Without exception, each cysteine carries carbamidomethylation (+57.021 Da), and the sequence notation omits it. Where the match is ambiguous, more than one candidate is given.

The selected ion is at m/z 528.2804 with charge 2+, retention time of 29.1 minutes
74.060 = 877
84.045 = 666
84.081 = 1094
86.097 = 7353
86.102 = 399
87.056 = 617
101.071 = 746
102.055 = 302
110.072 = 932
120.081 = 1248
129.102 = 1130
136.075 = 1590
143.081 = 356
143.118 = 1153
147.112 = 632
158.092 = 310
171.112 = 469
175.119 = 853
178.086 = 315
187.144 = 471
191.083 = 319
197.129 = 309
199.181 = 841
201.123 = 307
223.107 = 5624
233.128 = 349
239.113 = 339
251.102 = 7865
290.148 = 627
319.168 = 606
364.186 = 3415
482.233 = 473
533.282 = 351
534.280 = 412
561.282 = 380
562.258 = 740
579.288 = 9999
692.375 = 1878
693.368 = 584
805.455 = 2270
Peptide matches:
1. SYLIPYGSR (99%)
Chemical formula: C49H74N12O14
Calculated monoisotopic mass: 1054.5447 Da
Mass error: +1.4 ppm
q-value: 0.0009
Organism: Pseudoramibacter alactolyticus
Measured neutral mass: 1054.546 Da
Order not shown by the fragments: S1-Y2, G7-S8
Fragment ions: immonium L/I = 86.097, immonium Y = 136.075, y1-NH3 = 158.092, y1 = 175.119, a2 = 223.107, b2 = 251.102, y5^2 = 290.148, y3 = 319.168, b3 = 364.186, y4 = 482.233, y5-H2O = 561.282, y5-NH3 = 562.258, y5 = 579.288, y6 = 692.375, y7 = 805.455

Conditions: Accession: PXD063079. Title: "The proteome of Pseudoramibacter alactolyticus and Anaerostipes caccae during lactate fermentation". The study covers Anaerostipes caccae and Pseudoramibacter alactolyticus. Digest: trypsin. Instrument and fragmentation method: Q Exactive, HCD.